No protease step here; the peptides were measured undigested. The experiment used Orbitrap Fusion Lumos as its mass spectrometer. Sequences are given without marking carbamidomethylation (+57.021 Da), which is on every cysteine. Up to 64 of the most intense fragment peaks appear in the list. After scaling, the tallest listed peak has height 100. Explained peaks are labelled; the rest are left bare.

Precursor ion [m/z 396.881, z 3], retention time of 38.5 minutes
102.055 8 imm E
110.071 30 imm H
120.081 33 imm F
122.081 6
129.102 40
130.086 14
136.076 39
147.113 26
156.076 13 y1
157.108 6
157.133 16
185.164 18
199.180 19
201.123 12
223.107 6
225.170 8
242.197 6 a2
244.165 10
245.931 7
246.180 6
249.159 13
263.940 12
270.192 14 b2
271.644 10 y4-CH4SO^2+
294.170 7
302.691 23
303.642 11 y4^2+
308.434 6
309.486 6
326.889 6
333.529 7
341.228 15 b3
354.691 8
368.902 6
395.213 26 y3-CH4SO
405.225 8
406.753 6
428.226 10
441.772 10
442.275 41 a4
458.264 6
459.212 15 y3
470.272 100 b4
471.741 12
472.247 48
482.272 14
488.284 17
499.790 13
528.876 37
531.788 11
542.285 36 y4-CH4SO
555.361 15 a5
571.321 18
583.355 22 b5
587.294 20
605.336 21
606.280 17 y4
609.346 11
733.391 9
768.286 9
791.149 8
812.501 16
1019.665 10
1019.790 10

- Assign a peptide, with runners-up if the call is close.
  1. RIAEIFM[Oxidation]RH, 99%

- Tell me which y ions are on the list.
  y1, y3 and y4.

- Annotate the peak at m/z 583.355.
  The ion b5 gives the peak at m/z 583.355; it corresponds to the first 5 residues (RIAEI), charge 1+.